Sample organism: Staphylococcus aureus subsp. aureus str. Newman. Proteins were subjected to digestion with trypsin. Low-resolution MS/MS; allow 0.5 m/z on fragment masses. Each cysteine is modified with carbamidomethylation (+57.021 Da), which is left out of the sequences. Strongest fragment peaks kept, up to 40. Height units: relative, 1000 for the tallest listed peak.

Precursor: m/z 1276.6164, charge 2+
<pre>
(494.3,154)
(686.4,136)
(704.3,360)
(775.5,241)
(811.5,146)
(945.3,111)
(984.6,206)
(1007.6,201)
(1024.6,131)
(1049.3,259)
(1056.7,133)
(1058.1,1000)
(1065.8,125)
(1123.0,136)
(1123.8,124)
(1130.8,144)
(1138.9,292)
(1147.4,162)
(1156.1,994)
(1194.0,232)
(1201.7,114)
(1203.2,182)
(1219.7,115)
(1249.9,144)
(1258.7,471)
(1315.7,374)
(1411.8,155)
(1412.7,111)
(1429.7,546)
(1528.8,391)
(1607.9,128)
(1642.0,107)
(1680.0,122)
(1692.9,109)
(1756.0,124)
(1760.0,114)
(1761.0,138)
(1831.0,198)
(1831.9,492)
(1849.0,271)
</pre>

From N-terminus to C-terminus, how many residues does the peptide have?
24 amino acid residues.

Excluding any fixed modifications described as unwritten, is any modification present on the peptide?
No, nothing to report.

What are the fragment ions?
1058.1 -> y20(2+), 1156.1 -> y22(2+), 1429.7 -> y14, 1831.9 -> b18-NH3, 1258.7 -> y12, 1528.8 -> y15, 1315.7 -> y13, 704.3 -> y6, 1849.0 -> b18, 775.5 -> y7, 1007.6 -> b9-NH3, 1831.0 -> b18-H2O, 1203.2 -> b23(2+), 1411.8 -> y14-H2O, 494.3 -> y4, 686.4 -> y6-H2O, 1024.6 -> b9, 1065.8 -> b21(2+), 1756.0 -> y17, 1219.7 -> b11-H2O, 1201.7 -> y11, 1642.0 -> y16

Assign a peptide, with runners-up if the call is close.
1. QLPVPMMNIVNGGSHSDAPIAFQE | 99%

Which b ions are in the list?
b9, b18, b21 and b23.

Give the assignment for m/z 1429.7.
The peak at m/z 1429.7 comes from y14, that is, the last 14 residues (NGGSHSDAPIAFQE), charge 1+.

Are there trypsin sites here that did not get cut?
There are none.